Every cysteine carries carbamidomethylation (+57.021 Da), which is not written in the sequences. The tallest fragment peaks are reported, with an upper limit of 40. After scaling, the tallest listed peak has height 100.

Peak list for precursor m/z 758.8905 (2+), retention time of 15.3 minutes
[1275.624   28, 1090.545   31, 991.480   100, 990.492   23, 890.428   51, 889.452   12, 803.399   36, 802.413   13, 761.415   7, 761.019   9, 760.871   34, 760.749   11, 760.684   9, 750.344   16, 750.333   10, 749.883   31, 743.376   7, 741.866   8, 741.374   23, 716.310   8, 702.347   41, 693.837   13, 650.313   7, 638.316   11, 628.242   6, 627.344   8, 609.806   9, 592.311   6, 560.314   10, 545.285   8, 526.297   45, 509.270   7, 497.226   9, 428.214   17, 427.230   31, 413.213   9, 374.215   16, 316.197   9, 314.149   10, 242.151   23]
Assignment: IQGQVTSGAN(+0.98)SVAQR (good)
Modified residues: deamidation on N10 | Molecular formula: C61H105N21O24 | Calculated monoisotopic mass: 1515.7641 Da | Error: +1.5 ppm | Explained intensity: 66% | Bonds covered: 9 of 14 | Residues the ladder does not order: G8-N10, S11-V12, A13-R15
Fragment matches:
* 991.48 = y10
* 890.43 = y9
* 526.30 = b5
* 702.35 = y14^2
* 803.40 = y8
* 427.23 = b4
* 749.88 = p-18^2
* 1090.55 = y11
* 1275.62 = y13
* 242.15 = b2
* 374.22 = y3
* 693.84 = y14-17^2
* 638.32 = y13^2
* 560.31 = y5
* 413.21 = internal QGQV
* 609.81 = y12^2
* 627.34 = b6
* 509.27 = b5-17

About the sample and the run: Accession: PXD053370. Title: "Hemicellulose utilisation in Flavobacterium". Sample origin: Flavobacterium sp. F52. The sample: strain: DSM2064 (UW101); material: whole cells; medium: minimal A medium with glucose. Cleaved with trypsin. Instrument: Orbitrap Fusion.